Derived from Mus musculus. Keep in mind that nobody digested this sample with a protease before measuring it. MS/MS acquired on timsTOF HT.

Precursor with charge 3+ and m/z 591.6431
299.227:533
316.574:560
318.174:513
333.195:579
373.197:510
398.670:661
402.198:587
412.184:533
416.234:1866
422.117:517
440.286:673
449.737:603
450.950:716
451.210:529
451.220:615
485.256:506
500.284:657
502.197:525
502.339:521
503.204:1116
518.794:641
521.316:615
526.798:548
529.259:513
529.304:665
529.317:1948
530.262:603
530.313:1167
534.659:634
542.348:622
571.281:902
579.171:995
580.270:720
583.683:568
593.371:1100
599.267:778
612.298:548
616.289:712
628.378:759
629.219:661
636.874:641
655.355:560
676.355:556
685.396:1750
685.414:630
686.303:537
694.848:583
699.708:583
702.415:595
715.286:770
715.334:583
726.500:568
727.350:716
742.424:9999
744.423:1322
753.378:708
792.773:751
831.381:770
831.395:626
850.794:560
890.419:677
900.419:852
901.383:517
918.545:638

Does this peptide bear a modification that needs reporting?
None.

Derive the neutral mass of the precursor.
1771.907 Da, from (m/z − 1.00728) × 3.

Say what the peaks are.
416.234 = y3; 529.317 = y4; 628.378 = y5; 685.396 = y6; 742.424 = y7; 503.204 = b5; 616.289 = b6; 831.381 = b8; 526.798 = y10-H2O^2; 599.267 = b6-NH3; 686.303 = b7-NH3; 900.419 = b9-H2O; 901.383 = b9-NH3; 402.198 = internal NSIS

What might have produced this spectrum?
SVDNSISQSIGGVILFH
Reliability: 0.99

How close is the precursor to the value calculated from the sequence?
theoretical_mz=591.6441; error=-1.7 ppm.

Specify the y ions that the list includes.
y3, y4, y5, y6 and y7.